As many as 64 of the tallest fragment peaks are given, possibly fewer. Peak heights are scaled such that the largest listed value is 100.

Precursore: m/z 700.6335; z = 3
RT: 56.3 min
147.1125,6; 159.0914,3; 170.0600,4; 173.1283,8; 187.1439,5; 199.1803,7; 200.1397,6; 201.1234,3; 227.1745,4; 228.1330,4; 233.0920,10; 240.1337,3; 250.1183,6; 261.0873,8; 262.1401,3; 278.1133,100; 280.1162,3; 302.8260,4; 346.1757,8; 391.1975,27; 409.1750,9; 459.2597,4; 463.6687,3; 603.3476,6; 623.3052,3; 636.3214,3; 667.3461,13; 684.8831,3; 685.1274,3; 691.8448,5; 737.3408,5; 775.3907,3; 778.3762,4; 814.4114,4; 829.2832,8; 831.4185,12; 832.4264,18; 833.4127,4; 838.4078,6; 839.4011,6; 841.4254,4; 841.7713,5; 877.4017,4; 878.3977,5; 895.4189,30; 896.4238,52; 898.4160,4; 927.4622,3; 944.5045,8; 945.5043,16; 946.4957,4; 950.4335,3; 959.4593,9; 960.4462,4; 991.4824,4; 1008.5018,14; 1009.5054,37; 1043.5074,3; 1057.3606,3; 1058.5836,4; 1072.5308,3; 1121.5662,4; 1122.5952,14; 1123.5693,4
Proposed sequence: GHNEM[Oxidation]DEPMFTQPLM[Oxidation]YK (prob. 90%)
Modified residues: oxidation on M5 and oxidation on M15; Error: -0.6 ppm; Intensity explained: 9%; Bond coverage: 5 of 16; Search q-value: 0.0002; Observed mass: 2098.879 Da
Fragment assignments: [(147.11, "y(1)"), (463.67, "b(8)^2"), (603.35, "y(5)-64"), (636.32, "y(10)^2"), (667.35, "y(5)"), (778.38, "y(6)-17"), (829.28, "b(7)"), (1043.51, "y(8)"), (1057.36, "b(9)")]
Apparently also in the isolation window: YNILGTNTIM[Oxidation]DK (2+), giving y(2) 262.14, b(2) 278.11, b(3) 391.20, y(3) 409.18, y(5) 623.31, y(8) 895.42, y(9) 1008.50

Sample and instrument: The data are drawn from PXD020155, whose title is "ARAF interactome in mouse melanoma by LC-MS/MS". The sample was taken from Mus musculus. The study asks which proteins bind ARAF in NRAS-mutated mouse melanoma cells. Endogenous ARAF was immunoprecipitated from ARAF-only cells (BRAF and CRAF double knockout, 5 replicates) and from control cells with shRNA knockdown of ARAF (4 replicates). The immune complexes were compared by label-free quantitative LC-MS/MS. Sample details: strain: NRAS-mutated mouse melanoma cells; material: cultured melanoma cells; medium: HAM F-12 with 10% fetal bovine serum; extract: anti-ARAF immunoprecipitation, on-bead tryptic digest. Proteins were cut into peptides with trypsin. MS/MS on Q Exactive HF-X, fragmentation by HCD.